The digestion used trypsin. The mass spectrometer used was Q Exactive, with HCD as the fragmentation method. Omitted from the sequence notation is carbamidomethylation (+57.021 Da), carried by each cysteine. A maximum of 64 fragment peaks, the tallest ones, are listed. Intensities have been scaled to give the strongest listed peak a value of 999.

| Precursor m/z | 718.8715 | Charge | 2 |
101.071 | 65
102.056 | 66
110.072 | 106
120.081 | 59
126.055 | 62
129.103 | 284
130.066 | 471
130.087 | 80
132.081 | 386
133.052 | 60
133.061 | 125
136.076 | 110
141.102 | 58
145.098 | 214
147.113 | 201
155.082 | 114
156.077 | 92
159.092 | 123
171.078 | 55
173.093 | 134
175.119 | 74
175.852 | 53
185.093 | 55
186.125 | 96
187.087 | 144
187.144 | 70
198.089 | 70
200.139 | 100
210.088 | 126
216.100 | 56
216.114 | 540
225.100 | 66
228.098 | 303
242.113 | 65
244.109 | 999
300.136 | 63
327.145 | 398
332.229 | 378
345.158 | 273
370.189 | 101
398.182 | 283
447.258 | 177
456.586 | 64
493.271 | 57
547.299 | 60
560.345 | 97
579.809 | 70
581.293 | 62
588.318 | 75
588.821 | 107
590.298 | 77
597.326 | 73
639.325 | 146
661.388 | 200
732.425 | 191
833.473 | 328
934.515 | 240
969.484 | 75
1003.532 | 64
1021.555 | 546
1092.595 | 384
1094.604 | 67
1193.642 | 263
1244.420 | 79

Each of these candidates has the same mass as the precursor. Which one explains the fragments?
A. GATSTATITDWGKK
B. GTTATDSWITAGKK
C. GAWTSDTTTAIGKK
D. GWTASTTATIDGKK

Candidate D.

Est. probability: 0.99
Peak labels: 129.103 y1-H2O, 130.087 y1-NH3, 145.098 int TA-CO, 147.113 y1, 155.082 int TA-H2O, 159.092 imm(W), 173.093 int TA, 186.125 int GK, 216.114 a2, 244.109 b2, 327.145 b3-H2O, 332.229 y3, 345.158 b3, 398.182 b4-H2O, 447.258 y4, 560.345 y5, 588.318 y12-H2O²⁺, 588.821 y12-NH3²⁺, 597.326 y12²⁺, 661.388 y6, 732.425 y7, 833.473 y8, 934.515 y9, 1003.532 y10-H2O, 1021.555 y10, 1092.595 y11, 1193.642 y12